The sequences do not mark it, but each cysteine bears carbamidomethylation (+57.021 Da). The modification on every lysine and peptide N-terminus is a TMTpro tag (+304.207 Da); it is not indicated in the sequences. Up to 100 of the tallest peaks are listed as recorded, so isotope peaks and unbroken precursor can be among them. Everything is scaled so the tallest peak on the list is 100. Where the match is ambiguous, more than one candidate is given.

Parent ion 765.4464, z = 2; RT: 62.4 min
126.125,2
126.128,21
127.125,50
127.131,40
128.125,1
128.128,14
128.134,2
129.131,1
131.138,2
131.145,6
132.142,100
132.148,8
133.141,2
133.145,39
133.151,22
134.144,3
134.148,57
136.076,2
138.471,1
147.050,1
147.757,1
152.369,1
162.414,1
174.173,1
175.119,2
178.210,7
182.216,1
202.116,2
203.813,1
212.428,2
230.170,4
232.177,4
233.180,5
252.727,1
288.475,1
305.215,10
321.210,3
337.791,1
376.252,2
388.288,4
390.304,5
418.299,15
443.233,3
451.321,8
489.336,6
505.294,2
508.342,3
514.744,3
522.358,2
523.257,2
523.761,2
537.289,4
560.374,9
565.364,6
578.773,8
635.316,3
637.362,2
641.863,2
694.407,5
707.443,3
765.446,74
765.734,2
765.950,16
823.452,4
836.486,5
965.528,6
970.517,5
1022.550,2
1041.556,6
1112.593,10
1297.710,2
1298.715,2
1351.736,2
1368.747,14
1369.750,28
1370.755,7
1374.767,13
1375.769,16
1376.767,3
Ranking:
1. IAAFEEGGK, 0.99
Modified residues: only the fixed ones
Molecular formula: C57[13C]14H114N12[15N]4O20
Calculated mass: 1528.8746 Da
Matched intensity: 77%
Bonds covered: 8 of 8
From protein: 1-phosphatidylinositol 4,5-bisphosphate phosphodiesterase beta-3 (Plcb3, P51432)
Position in protein: 797-805
Neutral mass: 1528.878 Da
Interpreted peaks: 451.321: y1, 508.342: y2, 565.364: y3, 694.407: y4, 823.452: y5, 970.517: y6, 1041.556: y7, 1112.593: y8, 418.299: b1, 489.336: b2, 560.374: b3, 707.443: b4, 836.486: b5, 965.528: b6, 1022.550: b7, 390.304: a1, 765.446: precursor^2+, 305.215: cleaved tag, 126.125: reporter ion, 126.128: reporter ion, 127.125: reporter ion, 127.131: reporter ion, 128.125: reporter ion, 128.128: reporter ion, 128.134: reporter ion, 129.131: reporter ion, 131.138: reporter ion, 131.145: reporter ion, 132.142: reporter ion, 132.148: reporter ion, 133.141: reporter ion, 133.145: reporter ion, 133.151: reporter ion, 134.144: reporter ion, 134.148: reporter ion, 765.950: precursor^2+ M+1

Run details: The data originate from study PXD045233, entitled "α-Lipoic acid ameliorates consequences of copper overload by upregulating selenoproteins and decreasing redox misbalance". organism=Mus musculus. Cells lysed in RIPA buffer; proteins reduced, alkylated, TCA/acetone precipitated and digested; TMTpro labelling without fractionation; Orbitrap Fusion Lumos / Exploris 480 LC-MS/MS. Sample details: strain: 3T3-L1; material: preadipocytes; method: TMTpro labelling, no fractionation. Digestion: trypsin. The experiment used HCD for fragmentation.